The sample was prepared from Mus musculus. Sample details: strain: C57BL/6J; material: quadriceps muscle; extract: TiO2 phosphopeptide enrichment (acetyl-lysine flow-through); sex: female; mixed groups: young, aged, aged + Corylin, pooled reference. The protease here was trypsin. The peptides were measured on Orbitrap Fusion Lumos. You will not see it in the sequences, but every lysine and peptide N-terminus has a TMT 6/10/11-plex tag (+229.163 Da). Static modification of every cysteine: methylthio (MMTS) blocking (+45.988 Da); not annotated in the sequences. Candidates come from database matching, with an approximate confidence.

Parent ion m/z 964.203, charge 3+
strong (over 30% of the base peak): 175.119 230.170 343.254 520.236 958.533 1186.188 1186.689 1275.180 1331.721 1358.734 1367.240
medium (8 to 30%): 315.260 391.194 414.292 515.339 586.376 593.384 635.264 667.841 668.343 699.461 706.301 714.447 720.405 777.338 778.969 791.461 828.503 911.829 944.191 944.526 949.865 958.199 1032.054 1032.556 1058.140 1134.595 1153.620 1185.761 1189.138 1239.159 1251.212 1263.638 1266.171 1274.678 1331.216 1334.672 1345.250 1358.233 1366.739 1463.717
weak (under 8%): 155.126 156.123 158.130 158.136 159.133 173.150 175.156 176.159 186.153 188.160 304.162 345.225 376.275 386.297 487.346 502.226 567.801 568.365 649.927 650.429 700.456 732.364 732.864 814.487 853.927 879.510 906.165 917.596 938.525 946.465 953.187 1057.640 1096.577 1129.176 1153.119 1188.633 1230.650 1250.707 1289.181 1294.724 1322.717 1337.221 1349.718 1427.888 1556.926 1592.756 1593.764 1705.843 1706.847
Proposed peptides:
1. LATALQ[+0.9840]KLEEAEKAADESER (almost certain)
Molecular formula: C116[13C]12H215N28[15N]3O43
Monoisotopic mass: 2889.5904 Da
Intensity explained: 69%
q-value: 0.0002
Peak labels:
175.119	y1
304.162	y2
391.194	y3
520.236	y4
635.264	y5
706.301	y6
777.338	y7
1134.595	y8
567.801	y8^2
1263.638	y9
1334.672	y10
667.841	y10^2
1463.717	y11
732.364	y11^2
1592.756	y12
1705.843	y13
1032.054	y14^2
1096.577	y15^2
1153.119	y16^2
1188.633	y17^2
1239.159	y18^2
1274.678	y19^2
343.254	b1
414.292	b2
515.339	b3
586.376	b4
699.461	b5
828.503	b6
1185.761	b7
593.384	b7^2
649.927	b8^2
1427.888	b9
714.447	b9^2
1556.926	b10
778.969	b10^2
814.487	b11^2
1057.640	b13^2
1186.188	b16^2
1250.707	b17^2
502.226	y4-18
1230.650	y18-17^2
1266.171	y19-17^2
568.365	b4-18
315.260	a1
386.297	a2
487.346	a3
958.199	precursor-18^3
958.533	precursor-17^3
230.170	whole tag
650.429	b8^2 M+1
668.343	y10^2 M+1
732.864	y11^2 M+1
1032.556	y14^2 M+1
1058.140	b13^2 M+1
1153.620	y16^2 M+1
1186.689	b16^2 M+1
1189.138	y17^2 M+1
1251.212	b17^2 M+1
1275.180	y19^2 M+1
1593.764	y12 M+1
1706.847	y13 M+1